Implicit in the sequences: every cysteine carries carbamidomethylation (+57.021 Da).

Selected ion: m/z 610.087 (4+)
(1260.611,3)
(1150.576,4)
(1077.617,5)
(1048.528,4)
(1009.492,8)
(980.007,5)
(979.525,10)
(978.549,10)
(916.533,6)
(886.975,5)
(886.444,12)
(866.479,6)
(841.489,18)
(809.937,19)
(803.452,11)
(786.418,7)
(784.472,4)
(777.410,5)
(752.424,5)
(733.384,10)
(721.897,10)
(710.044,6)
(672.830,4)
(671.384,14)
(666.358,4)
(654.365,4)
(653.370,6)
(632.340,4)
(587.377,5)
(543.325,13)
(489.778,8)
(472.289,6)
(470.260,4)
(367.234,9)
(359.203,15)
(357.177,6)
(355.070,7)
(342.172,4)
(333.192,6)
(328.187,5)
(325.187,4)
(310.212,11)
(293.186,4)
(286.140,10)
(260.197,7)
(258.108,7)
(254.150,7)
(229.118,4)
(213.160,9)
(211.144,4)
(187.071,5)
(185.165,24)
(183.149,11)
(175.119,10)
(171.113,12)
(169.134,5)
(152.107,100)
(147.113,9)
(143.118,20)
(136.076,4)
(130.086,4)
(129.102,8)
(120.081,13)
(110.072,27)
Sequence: LK(cr)GLDASIEHDIVHGLQALPSR
Match confidence: confident
Other contenders: none in contention
Chemical formula: C108H177N31O33; Matched intensity: 35%; Backbone bonds with an ion: 14 of 21; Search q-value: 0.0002; Species: Escherichia coli; Observed mass: 2436.319 Da
Interpreted peaks: Imm-H 110.072 | y1+ 175.119 | GLD internal 286.140 | b2-NH3+ 293.186 | b2+ 310.212 | DIV internal 328.187 | GLDA internal 357.177 | y3+ 359.203 | b3+ 367.234 | y4+ 472.289 | y9++ 489.778 | y5+ 543.325 | b17+++ 632.340 | y12++ 653.370 | y6+ 671.384 | y20+++ 710.044 | y13++ 721.897 | y14-H2O++ 777.410 | y7+ 784.472 | y14++ 786.418 | y8+ 841.489 | y9+ 978.549 | y10+ 1077.617

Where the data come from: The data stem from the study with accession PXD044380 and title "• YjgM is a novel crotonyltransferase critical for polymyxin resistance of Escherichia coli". Sampled organism(s): Escherichia coli. Conditions of this sample: material: whole-cell protein; genotype: wild type; extract: crotonyl-lysine peptide enrichment. Digested with trypsin. Fragmentation was carried out by HCD, with Q Exactive as the instrument.